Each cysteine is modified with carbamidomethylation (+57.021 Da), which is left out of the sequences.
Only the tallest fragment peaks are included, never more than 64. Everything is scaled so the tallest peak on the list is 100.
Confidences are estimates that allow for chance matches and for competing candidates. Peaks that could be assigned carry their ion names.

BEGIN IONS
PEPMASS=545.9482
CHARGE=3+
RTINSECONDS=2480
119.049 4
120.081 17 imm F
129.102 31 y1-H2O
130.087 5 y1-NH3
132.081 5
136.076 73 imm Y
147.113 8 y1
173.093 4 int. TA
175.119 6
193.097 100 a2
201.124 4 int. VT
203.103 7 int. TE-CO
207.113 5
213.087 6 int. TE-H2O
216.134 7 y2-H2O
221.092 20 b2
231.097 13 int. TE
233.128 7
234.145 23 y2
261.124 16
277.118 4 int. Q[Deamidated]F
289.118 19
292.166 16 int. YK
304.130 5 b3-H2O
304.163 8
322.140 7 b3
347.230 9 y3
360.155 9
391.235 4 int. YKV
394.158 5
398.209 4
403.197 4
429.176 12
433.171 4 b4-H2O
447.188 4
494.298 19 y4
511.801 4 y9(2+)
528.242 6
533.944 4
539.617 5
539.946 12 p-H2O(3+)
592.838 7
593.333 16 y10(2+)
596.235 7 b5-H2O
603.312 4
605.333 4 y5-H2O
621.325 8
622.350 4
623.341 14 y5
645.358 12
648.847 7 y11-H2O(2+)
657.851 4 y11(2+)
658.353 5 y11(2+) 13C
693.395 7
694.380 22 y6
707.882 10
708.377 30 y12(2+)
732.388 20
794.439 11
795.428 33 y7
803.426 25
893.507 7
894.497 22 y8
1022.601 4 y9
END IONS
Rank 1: GYTEYKVTAQ[Deamidated]FISK
Certainty: high, 99%
Formula: C76H114N16O24
Theoretical neutral mass: 1634.8192 Da
Precursor error: +2.2 ppm
Intensity explained: 71%
Cleavages seen: 12 of 13
From protein: Sorting nexin-15 (SNX15, Q9NRS6)
Position in protein: 24-37
Measured neutral mass: 1634.823 Da

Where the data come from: The origin of the sample is Homo sapiens. Protease used: trypsin. Frag. method: HCD.